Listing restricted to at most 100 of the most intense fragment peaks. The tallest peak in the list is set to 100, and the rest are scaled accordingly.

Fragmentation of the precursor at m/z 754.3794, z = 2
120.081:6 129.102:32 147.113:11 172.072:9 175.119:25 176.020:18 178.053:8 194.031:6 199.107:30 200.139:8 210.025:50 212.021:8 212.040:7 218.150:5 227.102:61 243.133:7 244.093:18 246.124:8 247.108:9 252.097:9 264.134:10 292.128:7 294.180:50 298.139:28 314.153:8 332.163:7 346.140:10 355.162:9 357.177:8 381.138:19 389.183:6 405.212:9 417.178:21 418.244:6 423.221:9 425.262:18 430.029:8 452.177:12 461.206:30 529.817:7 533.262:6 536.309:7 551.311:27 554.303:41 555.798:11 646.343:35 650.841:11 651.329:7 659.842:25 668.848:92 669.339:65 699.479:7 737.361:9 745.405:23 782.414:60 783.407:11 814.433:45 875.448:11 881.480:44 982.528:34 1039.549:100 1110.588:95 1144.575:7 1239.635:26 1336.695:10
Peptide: GNPEAGTVLDEHIR
Estimated confidence: near certain, 99%
Molecular formula: C63H102N20O23 | Monoisotopic mass: 1506.7427 Da | Error: +1.0 ppm | Intensity explained: 58% | Backbone bonds with an ion: 11 of 13 | Protein match: Probable non-ribosomal peptide synthetase (PA3327, Q9HYR8) | Species: Pseudomonas aeruginosa | Measured neutral mass: 1506.744 Da | Order taken from the database: G1-N2, H12-I13
Interpreted peaks: 172.072 b2; 175.119 y1; 199.107 internal-PE-CO; 227.102 internal-PE; 252.097 b3-NH3; 298.139 internal-PEA; 355.162 internal-PEAG; 381.138 b4-NH3; 425.262 y3; 452.177 b5-NH3; 554.303 y4; 555.798 y10++; 651.329 y5-H2O; 659.842 y12-H2O++; 668.848 y12++; 669.339 y5; 782.414 y6; 881.480 y7; 982.528 y8; 1039.549 y9; 1110.588 y10; 1239.635 y11; 1336.695 y12

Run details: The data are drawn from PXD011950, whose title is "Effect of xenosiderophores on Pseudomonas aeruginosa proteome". Sample origin: Pseudomonas aeruginosa PAO1. Sample details: strain: PAO1; material: cell lysate; medium: iron-starvation medium. Peptides were generated by digestion with trypsin. The instrument in this experiment was Q Exactive.